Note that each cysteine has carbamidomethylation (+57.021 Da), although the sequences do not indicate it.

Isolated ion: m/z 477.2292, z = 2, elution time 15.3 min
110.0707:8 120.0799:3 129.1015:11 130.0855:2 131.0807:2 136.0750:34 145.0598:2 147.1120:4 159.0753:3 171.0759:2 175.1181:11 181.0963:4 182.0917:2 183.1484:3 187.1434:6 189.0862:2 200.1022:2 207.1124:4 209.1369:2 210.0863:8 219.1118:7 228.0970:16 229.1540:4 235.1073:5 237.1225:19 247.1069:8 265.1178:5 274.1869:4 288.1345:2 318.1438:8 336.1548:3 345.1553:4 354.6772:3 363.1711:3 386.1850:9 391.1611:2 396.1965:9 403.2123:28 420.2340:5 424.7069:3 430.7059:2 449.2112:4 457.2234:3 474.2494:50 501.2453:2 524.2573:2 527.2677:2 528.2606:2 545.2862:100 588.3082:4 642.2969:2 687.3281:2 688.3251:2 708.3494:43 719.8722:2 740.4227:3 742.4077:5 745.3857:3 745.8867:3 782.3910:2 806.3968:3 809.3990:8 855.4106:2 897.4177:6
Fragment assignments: 175.1181: y1, 403.2123: y3, 474.2494: y4, 545.2862: y5, 708.3494: y6, 354.6772: y6++, 809.3990: y7, 145.0598: b2, 386.1850: y3-NH3, 457.2234: y4-NH3, 528.2606: y5-NH3, 396.1965: y7-H2O++, 228.0970: b3-H2O, 391.1611: b4-H2O, 171.0759: int ST-H2O, 189.0862: int ST, 207.1124: int YA-CO, 235.1073: int YA, 237.1225: int TY-CO, 247.1069: int TY-H2O, 265.1178: int TY, 318.1438: int TYA-H2O, 336.1548: int TYA, 136.0750: imm(Y)
Possible sequences:
1. GSTYAAPMR [firm]
PTMs: none | Calculated mass: 952.4437 Da | Mass error: +0.2 ppm | Matched intensity: 73% | Residues whose order the peaks leave open: G1-S2, P7-M8

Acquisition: The sample was digested using trypsin. Instrument and fragmentation method: LTQ Orbitrap, HCD.